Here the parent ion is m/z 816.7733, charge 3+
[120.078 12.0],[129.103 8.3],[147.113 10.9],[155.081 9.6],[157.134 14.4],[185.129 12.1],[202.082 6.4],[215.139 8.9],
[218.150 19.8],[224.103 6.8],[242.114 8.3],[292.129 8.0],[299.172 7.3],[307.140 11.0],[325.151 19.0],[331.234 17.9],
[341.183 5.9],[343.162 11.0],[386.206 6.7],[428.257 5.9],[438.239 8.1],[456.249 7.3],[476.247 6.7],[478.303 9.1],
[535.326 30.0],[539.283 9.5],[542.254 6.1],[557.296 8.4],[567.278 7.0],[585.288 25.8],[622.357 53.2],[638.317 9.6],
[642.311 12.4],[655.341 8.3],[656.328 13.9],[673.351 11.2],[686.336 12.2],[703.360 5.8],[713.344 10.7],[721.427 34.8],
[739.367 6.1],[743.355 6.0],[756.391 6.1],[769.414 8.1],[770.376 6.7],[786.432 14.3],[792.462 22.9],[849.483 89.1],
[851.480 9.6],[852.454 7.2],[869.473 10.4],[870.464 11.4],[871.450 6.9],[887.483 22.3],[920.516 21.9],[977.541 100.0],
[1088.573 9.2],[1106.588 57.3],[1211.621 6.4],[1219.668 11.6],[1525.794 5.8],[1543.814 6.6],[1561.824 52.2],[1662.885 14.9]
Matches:
* ALNSSSLLTPGSTLEGAGAVSGFLAK [secure]
Calculated mass: 2447.2908 Da
Mass error: +3.0 ppm
Intensity explained: 80%
Cleavages seen: 19 of 25
Source protein: IPTL-CTERM protein sorting domain-containing protein (MELA_00855, A0A564ZIL9)
Protein's organism: Candidatus Methylomirabilis
Precursor neutral mass: 2447.298 Da
Cleavage: one end was not made by the enzyme
Order not fixed by the main ion series: A1-L2, S5-L7, P10-T13
Peak assignments:
129.103 y1-H2O
147.113 y1
155.081 internal-PG
157.134 a2
185.129 b2
202.082 internal-NS
215.139 internal-LT
218.150 y2
224.103 internal-PGS-H2O
242.114 internal-PGS
292.129 internal-SGF
299.172 b3
331.234 y3
343.162 internal-TPGS
386.206 b4
456.249 internal-PGSTL
478.303 y4
535.326 y5
542.254 b6-H2O
585.288 internal-PGSTLE
622.357 y6
655.341 b7-H2O
656.328 b7-NH3
673.351 b7
721.427 y7
769.414 b8-NH3
786.432 b8
792.462 y8
849.483 y9
869.473 b9-H2O
870.464 b9-NH3
887.483 b9
920.516 y10
977.541 y11
1088.573 y12-H2O
1106.588 y12
1211.621 b13-H2O
1219.668 y13
1543.814 y17-H2O
1561.824 y17
1662.885 y18

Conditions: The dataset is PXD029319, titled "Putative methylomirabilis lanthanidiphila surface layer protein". Organism(s): Candidatus Methylomirabilis lanthanidiphila. Sample conditions: material: enriched S-layer patches from bioreactor enrichment culture; medium: nitrite mineral medium with methane; extract: S-layer enrichment (SDS boiling, ultracentrifugation). Enzymatic digestion was performed using trypsin. Measured on Q Exactive.